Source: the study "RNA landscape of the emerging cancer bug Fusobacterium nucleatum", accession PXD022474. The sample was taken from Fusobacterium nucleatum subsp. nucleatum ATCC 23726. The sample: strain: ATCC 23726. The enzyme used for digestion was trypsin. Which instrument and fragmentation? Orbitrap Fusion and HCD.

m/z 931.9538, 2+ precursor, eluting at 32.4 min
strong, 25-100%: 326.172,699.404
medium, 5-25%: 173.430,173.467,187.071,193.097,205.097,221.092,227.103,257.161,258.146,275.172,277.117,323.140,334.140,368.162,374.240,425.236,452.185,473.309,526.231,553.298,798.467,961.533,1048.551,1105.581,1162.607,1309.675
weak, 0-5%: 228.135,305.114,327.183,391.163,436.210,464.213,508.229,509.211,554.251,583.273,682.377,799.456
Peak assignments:
  275.17 y2
  374.24 y3
  473.31 y4
  699.40 y6
  798.47 y7
  961.53 y8
  1105.58 y10
  553.30 y10^2+
  1162.61 y11
  1309.68 y12
  221.09 b2
  368.16 b3
  257.16 y2-H2O
  258.15 y2-NH3
  682.38 y6-NH3
  193.10 a2
  187.07 int GE
  205.10 int FG
  227.10 int PE
  228.14 int VQ
  277.12 int EF
  326.17 int VPE
  334.14 int FGE
  391.16 int GEFG
  425.24 int VPEV
Putative IDs:
1. GYFGEFGGSYVPEVVQK 99%
Modifications: none; Molecular formula: C88H123N19O26; Calculated mass: 1861.8887 Da; Backbone bonds with an ion: 11 of 16; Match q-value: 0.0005; Protein match: Tryptophan synthase beta chain (trpB, Q8RGH8); Location: 8-24; Precursor neutral mass: 1861.893 Da